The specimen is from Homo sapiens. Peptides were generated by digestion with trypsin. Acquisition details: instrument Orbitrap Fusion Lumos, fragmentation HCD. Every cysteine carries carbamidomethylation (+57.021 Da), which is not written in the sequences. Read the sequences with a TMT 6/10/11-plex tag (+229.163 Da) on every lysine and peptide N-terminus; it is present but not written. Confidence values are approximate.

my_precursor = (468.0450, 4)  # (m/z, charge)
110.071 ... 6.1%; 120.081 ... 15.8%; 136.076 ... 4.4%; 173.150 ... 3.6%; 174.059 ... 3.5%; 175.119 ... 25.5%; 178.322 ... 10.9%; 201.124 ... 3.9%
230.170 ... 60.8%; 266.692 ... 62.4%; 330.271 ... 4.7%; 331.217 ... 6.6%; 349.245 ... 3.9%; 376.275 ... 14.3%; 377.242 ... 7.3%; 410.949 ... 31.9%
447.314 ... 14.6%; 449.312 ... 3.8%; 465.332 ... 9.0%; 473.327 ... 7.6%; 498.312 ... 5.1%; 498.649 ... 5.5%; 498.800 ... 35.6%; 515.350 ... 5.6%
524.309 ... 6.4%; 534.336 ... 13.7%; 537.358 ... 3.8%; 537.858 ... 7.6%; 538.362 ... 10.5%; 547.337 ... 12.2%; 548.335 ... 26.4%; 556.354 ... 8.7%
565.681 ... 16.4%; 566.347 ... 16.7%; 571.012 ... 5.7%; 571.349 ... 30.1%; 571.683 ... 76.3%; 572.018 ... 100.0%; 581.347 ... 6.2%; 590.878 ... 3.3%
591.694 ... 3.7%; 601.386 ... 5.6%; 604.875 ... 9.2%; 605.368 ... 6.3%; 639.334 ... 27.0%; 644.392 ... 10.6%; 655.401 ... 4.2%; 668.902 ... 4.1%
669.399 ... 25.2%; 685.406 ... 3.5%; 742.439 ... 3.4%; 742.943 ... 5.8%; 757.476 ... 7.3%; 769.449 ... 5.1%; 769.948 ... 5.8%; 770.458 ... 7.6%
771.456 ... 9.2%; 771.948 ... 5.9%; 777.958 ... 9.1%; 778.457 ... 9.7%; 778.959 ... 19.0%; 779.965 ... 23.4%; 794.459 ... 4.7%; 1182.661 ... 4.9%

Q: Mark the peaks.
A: y1 +R = 175.119, y2(2+) +K = 266.692, y3(2+) +E = 331.217, y6(3+) +KVI = 410.949, y8(3+) +FD = 498.312, b1 +F = 377.242, b2 +F = 524.309, b3 +D = 639.334, b4(2+) +K = 498.800, b5(2+) +V = 548.335, b6(2+) +I = 604.875, b7(2+) +E = 669.399, b8(3+) +K = 565.681, y2-NH3 = 515.350, y3-NH3 = 644.392, y4-NH3 = 757.476, a1 = 349.245, imm F = 120.081, tag ion = 230.170, y8(3+) 13C = 498.649

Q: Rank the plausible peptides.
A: FFDKVIEKR (0.99)

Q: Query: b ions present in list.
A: b1, b2, b3, b4, b5, b6, b7 and b8.

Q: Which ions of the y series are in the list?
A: y1, y2, y3, y6 and y8.